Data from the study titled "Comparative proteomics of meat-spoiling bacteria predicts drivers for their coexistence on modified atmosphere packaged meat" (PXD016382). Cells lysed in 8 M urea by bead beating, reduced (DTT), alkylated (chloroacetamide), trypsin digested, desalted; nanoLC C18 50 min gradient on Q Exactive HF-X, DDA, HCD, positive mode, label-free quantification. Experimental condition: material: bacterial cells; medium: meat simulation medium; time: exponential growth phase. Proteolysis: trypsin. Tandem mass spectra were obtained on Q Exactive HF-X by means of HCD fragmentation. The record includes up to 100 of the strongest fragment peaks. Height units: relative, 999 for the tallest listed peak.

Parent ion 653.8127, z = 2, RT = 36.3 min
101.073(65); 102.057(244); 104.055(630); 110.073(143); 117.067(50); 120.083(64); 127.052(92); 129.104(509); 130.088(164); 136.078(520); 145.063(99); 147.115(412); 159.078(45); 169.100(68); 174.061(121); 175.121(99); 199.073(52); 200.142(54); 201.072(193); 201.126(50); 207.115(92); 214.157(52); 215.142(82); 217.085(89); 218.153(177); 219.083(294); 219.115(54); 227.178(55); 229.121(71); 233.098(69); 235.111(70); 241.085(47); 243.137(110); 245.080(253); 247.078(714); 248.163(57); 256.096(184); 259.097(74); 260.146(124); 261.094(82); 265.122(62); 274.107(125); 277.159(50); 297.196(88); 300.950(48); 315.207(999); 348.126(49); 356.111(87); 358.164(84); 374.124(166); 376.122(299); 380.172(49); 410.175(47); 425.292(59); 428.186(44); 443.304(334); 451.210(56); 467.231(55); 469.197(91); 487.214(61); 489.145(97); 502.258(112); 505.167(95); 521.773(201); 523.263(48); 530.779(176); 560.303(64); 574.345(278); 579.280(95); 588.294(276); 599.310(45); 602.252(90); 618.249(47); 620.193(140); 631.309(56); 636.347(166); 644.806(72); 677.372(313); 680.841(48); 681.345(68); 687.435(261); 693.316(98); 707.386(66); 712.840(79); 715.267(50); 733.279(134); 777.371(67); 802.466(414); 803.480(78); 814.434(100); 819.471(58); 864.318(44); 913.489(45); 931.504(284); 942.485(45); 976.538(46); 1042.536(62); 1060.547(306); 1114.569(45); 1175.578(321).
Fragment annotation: 147.115 y1 +K; 218.153 y2 +A; 315.207 y3 +P; 443.304 y4 +K; 574.345 y5 +M; 687.435 y6 +L; 802.466 y7 +D; 931.504 y8 +E; 1060.547 y9 +E; 530.779 y9++; 1175.578 y10 +D; 588.294 y10++; 247.078 b2 +MD; 376.122 b3 +E; 505.167 b4 +E; 620.193 b5 +D; 733.279 b6 +L; 864.318 b7 +M; 129.104 y1-H2O; 130.088 y1-NH3; 200.142 y2-H2O; 201.126 y2-NH3; 297.196 y3-H2O; 425.292 y4-H2O; 913.489 y8-H2O; 1042.536 y9-H2O; 521.773 y9-H2O++; 715.267 b6-H2O; 219.083 a2; 348.126 a3; 644.806 prec-H2O++; 169.100 int(PA); 217.085 int(DE-CO); 229.121 int(DL); 241.085 int(EE-H2O); 245.080 int(DE); 259.097 int(EE); 260.146 int(MK); 356.111 int(DEE-H2O); 358.164 int(EDL); 374.124 int(DEE); 487.214 int(EEDL); 102.057 immonium E; 104.055 immonium M
Best match: MDEEDLMKPAK
Certainty: secure
Precursor error: +12.5 ppm; Share of listed intensity explained: 65%; Backbone bonds with an ion: 10 of 10; Protein match: Magnesium-transporting ATPase, P-type 1 (mgtA, A0A5F0MDN8); Residues: 719-729; Organism: Carnobacterium divergens; Neutral mass: 1305.611 Da